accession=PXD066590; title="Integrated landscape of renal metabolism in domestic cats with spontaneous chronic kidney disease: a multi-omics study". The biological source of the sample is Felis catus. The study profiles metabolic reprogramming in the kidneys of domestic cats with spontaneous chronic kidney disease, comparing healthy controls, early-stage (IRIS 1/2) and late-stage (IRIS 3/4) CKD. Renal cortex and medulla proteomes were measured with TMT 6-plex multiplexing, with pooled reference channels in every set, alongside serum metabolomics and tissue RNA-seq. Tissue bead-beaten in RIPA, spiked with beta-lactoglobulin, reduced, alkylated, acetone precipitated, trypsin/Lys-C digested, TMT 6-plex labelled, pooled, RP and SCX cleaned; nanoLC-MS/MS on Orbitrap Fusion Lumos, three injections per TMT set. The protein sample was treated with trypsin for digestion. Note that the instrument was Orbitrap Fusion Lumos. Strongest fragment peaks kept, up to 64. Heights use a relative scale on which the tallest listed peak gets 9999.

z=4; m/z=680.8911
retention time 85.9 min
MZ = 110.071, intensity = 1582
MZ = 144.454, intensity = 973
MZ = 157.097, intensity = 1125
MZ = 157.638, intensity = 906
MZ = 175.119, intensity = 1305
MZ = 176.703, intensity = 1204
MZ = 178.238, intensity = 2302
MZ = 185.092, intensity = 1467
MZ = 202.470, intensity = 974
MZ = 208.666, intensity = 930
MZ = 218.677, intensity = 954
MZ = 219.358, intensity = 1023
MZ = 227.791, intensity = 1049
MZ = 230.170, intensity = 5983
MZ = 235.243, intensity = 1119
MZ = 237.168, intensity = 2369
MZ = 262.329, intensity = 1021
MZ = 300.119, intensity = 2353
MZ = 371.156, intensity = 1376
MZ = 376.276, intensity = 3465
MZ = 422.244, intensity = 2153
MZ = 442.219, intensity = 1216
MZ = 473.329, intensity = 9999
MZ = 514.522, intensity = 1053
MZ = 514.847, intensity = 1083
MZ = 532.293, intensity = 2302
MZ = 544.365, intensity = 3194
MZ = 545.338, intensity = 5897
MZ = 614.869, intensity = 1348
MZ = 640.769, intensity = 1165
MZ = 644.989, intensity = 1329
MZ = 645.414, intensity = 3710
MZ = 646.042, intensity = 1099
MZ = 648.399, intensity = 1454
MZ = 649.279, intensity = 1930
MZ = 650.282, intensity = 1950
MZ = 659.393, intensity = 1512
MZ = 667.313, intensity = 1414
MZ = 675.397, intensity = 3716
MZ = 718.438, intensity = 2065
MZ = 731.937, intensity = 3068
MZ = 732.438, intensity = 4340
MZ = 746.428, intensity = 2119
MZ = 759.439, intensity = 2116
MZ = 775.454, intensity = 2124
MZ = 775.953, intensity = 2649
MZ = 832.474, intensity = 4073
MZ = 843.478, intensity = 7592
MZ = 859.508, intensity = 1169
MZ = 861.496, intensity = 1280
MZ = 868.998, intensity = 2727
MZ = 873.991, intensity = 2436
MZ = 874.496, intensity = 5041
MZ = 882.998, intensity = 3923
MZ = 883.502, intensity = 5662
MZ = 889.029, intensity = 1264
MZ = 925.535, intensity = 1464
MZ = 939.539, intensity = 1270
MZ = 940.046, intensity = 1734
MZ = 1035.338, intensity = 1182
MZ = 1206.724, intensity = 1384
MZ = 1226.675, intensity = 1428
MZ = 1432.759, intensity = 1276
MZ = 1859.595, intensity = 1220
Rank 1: [+229.1629]-SNTISK[+229.1629]PYISNTLPSDAPK[+229.1629], almost certain
Mods: a TMT 6/10/11-plex tag on the N-terminus, a TMT 6/10/11-plex tag on K6 and a TMT 6/10/11-plex tag on K19
Monoisotopic mass: 2719.5365 Da
Precursor mass error: -0.4 ppm
Backbone bonds with an ion: 13 of 18
Protein: Cordon-bleu ubiquitin-like domain-containing protein (COBLL1, A0ABI7ZK83)
Peak annotations: {"473.329": "y2", "843.478": "y6", "230.170": "tag ion", "545.338": "b6^2+", "883.502": "b12^2+ isotope", "874.496": "b12-H2O^2+ isotope", "732.438": "b9^2+ isotope", "832.474": "b11^2+", "882.998": "b12^2+", "675.397": "b8^2+", "376.276": "y1", "544.365": "y3", "731.937": "b9^2+", "775.953": "b10^2+ isotope", "873.991": "b12-H2O^2+", "237.168": "y2^2+", "300.119": "internal PSD", "532.293": "b3", "422.244": "y6^2+", "775.454": "b10^2+", "746.428": "y5", "940.046": "b13^2+ isotope", "659.393": "y4", "185.092": "internal PS", "371.156": "internal PSDA", "939.539": "b13^2+", "157.097": "internal PS-CO"}